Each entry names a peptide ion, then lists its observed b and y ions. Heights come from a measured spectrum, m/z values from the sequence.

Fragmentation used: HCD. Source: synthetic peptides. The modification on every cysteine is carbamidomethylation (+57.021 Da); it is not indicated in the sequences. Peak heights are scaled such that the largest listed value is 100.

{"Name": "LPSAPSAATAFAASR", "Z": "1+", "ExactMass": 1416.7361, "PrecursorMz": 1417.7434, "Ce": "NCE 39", "peaks": [[175.119,100,"y1+"],[211.144,33,"b2+"],[262.151,27,"y2+"],[298.176,36,"b3+"],[333.188,33,"y3+"],[369.213,63,"b4+"],[404.225,34,"y4+"],[466.266,7,"b5+"],[551.294,37,"y5+"],[553.298,10,"b6+"],[622.331,47,"y6+"],[624.335,19,"b7+"],[695.372,14,"b8+"],[723.378,20,"y7+"],[794.416,20,"y8+"],[796.420,4,"b9+"],[865.453,19,"y9+"],[867.457,10,"b10+"],[952.485,7,"y10+"],[1014.525,7,"b11+"],[1049.537,45,"y11+"],[1120.575,24,"y12+"],[1207.607,23,"y13+"],[1304.659,14,"y14+"]]}

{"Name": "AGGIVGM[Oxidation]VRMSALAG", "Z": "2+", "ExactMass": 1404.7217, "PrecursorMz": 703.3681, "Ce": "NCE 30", "peaks": [[129.066,5,"b2+"],[147.076,27,"y2+"],[186.087,30,"b3+"],[260.160,11,"y3+"],[299.171,86,"b4+"],[398.240,22,"b5+"],[455.261,3,"b6+"],[494.757,4,"b10++"],[538.273,12,"b11++"],[573.792,22,"b12++"],[602.297,7,"b7+"],[630.334,8,"b13++"],[701.365,3,"b8+"],[705.371,18,"y7+"],[804.440,15,"y8+"],[857.466,6,"b9+"],[951.475,13,"y9+"],[988.507,7,"b10+"],[1008.497,100,"y10+"],[1075.539,14,"b11+"],[1107.565,76,"y11+"],[1146.576,57,"b12+"],[1259.660,12,"b13+"]]}

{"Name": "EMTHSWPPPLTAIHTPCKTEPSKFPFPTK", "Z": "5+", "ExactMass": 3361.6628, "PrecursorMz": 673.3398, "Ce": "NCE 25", "peaks": [[147.113,3,"y1+"],[248.160,2,"y2+"],[345.213,5,"y3+"],[386.658,3,"b6++"],[435.184,33,"b7++"],[483.711,8,"b8++"],[524.795,7,"y9++"],[555.289,3,"y14+++"],[586.229,2,"b5+"],[589.316,5,"y10++"],[589.334,5,"y5+"],[672.352,4,"y17+++"],[674.821,20,"b12++"],[696.031,6,"y18+++"],[729.714,20,"y19+++"],[731.363,3,"b13++"],[767.408,14,"y20+++"],[772.308,20,"b6+"],[799.759,67,"y21+++"],[832.110,51,"y22+++"],[832.429,100,"y14++"],[864.461,7,"y23+++"],[882.953,5,"y15++"],[1048.583,4,"y9+"]]}

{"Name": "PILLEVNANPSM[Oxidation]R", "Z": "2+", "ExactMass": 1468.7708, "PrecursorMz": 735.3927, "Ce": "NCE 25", "peaks": [[175.119,8,"y1+"],[211.144,80,"b2+"],[324.228,100,"b3+"],[409.186,3,"y3+"],[437.312,38,"b4+"],[506.239,72,"y4+"],[517.240,3,"y9++"],[566.355,60,"b5+"],[573.782,3,"y10++"],[620.282,43,"y5+"],[630.324,14,"y11++"],[665.423,35,"b6+"],[686.866,1,"y12++"],[691.319,35,"y6+"],[779.466,10,"b7+"],[805.362,79,"y7+"],[850.503,16,"b8+"],[904.431,71,"y8+"],[964.546,20,"b9+"],[1033.473,80,"y9+"],[1146.557,57,"y10+"],[1148.631,4,"b11+"],[1259.641,54,"y11+"],[1295.666,1,"b12+"],[1372.725,3,"y12+"]]}

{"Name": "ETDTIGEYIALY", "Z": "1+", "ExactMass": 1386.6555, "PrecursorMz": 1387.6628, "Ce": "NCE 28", "peaks": [[295.165,6,"y2+"],[346.124,5,"b3+"],[366.202,4,"y3+"],[447.172,26,"b4+"],[479.286,3,"y4+"],[560.256,31,"b5+"],[617.278,21,"b6+"],[746.320,59,"b7+"],[828.414,3,"y7+"],[909.384,100,"b8+"],[1022.468,56,"b9+"],[1093.505,64,"b10+"],[1206.589,14,"b11+"]]}

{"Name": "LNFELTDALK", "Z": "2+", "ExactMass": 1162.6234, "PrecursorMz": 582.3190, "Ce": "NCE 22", "peaks": [[147.113,8,"y1+"],[228.134,100,"b2+"],[260.197,3,"y2+"],[331.234,4,"y3+"],[375.203,17,"b3+"],[395.221,1,"y7++"],[446.261,7,"y4+"],[468.755,18,"y8++"],[504.245,10,"b4+"],[525.777,11,"y9++"],[547.309,27,"y5+"],[617.329,4,"b5+"],[660.393,39,"y6+"],[718.377,1,"b6+"],[789.435,27,"y7+"],[833.404,1,"b7+"],[904.441,1,"b8+"],[936.504,67,"y8+"],[1017.525,1,"b9+"],[1050.547,11,"y9+"]]}

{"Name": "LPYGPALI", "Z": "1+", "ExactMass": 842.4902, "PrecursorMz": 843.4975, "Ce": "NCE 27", "peaks": [[211.144,21,"b2+"],[245.186,17,"y2+"],[374.207,9,"b3+"],[413.276,73,"y4+"],[431.229,22,"b4+"],[470.297,60,"y5+"],[528.282,8,"b5+"],[599.319,96,"b6+"],[633.361,21,"y6+"],[712.403,96,"b7+"],[730.413,100,"y7+"]]}

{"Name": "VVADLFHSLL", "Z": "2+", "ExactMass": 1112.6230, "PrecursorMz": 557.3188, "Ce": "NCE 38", "peaks": [[132.102,12,"y1+"],[199.144,100,"b2+"],[245.186,3,"y2+"],[270.181,6,"b3+"],[385.208,5,"b4+"],[469.277,66,"y4+"],[616.345,14,"y5+"],[729.429,8,"y6+"],[782.420,2,"b7+"],[844.456,11,"y7+"],[869.452,2,"b8+"],[915.493,28,"y8+"],[1014.562,5,"y9+"]]}

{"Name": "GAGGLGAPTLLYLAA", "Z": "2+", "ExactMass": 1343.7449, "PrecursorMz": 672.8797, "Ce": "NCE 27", "peaks": [[161.092,62,"y2+"],[243.109,12,"b4+"],[356.193,28,"b5+"],[795.436,16,"b10+"],[861.508,15,"y8+"],[908.520,76,"b11+"],[1071.583,100,"b12+"],[1184.667,15,"b13+"]]}

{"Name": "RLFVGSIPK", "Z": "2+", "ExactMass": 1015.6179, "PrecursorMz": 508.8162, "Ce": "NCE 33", "peaks": [[147.113,15,"y1+"],[244.166,100,"y2+"],[270.192,1,"b2+"],[330.695,1,"b6++"],[357.250,2,"y3+"],[417.261,2,"b3+"],[501.303,1,"y5+"],[516.329,2,"b4+"],[573.351,6,"b5+"],[660.383,46,"b6+"],[773.467,67,"b7+"],[860.524,1,"y8+"]]}

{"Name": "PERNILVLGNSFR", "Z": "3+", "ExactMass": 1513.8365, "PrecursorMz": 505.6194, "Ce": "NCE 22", "peaks": [[305.669,21,"b5++"],[322.187,1,"y2+"],[347.188,28,"y6++"],[362.211,78,"b6++"],[396.722,5,"y7++"],[409.219,5,"y3+"],[411.745,78,"b7++"],[468.287,31,"b8++"],[496.798,2,"b9++"],[523.262,20,"y4+"],[580.284,100,"y5+"],[610.331,18,"b5+"],[693.368,70,"y6+"],[709.399,6,"y12++"],[723.415,33,"b6+"],[792.436,43,"y7+"],[822.483,52,"b7+"],[905.520,2,"y8+"]]}